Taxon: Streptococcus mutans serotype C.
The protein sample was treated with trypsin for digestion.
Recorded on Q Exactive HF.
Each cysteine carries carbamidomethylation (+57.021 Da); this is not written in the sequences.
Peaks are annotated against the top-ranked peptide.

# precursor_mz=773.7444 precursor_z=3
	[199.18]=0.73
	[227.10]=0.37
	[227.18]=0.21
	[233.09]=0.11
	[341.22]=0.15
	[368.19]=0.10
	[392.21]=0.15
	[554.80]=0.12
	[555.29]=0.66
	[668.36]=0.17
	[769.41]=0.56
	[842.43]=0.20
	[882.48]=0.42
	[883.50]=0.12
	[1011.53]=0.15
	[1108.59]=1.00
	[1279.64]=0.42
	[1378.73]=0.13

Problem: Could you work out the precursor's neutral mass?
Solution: Applying (m/z − 1.00728) × 3 yields 2318.211 Da.

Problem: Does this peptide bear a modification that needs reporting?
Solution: Nope.

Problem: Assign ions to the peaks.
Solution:
y(4) 392.21
y(6) +LY 668.36
y(7) +T 769.41
y(8) +L 882.48
y(9) +E 1011.53
y(10) +P 1108.59
y(10)^2 554.80
y(12) +GN 1279.64
y(13) +V 1378.73
b(2) +II 227.18
b(3) +N 341.22
b(9) 842.43
a(2) 199.18
internal PE 227.10
internal VGNP 368.19

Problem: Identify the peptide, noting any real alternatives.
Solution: IINASSQAGVVGNPELTLYSGTK
How sure: 99%

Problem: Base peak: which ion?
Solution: The peak at m/z 1108.59 is assigned to y(10), which represents the last 10 residues (PELTLYSGTK), charge 1+.

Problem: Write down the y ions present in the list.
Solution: y4, y6, y7, y8, y9, y10, y12 and y13.